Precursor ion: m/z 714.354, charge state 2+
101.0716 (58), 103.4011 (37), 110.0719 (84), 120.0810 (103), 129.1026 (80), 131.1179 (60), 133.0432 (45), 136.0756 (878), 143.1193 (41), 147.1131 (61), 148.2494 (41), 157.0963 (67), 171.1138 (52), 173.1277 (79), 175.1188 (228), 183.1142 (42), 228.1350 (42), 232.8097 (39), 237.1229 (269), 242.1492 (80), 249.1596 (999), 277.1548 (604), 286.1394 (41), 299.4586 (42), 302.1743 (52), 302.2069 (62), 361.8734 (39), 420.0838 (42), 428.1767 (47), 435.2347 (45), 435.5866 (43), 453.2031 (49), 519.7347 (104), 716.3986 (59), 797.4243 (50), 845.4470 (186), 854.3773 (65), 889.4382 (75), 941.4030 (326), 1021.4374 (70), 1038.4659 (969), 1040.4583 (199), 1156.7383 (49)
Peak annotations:
175.12  y1 +R
854.38  y6
941.40  y7 +S
1038.47  y8 +P
519.73  y8^2
277.15  b2 +LY
1021.44  y8-NH3
249.16  a2
428.18  internal PSEN
133.04  immonium C(cam)
136.08  immonium Y
Rank 1: LYIPSENC[Carbamidomethyl]YIR [99%]
Modified residues: carbamidomethylation on C8; Formula: C64H98N16O19S; Intensity explained: 66%; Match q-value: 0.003; Taxon: Phaeodactylum tricornutum; Neutral mass: 1426.693 Da; Residues whose order the peaks leave open: L1-Y2, E6-I10

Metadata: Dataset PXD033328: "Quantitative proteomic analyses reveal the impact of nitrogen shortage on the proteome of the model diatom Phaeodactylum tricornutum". The material is from Phaeodactylum tricornutum. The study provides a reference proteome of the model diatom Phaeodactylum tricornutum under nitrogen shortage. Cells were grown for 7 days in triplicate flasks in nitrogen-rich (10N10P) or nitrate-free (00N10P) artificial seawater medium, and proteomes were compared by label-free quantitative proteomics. Recorded for this sample: strain: Pt1 CCMP2561; material: cells; time: 7 days. The proteins had been digested by trypsin. Instrument: Q Exactive HF, HCD.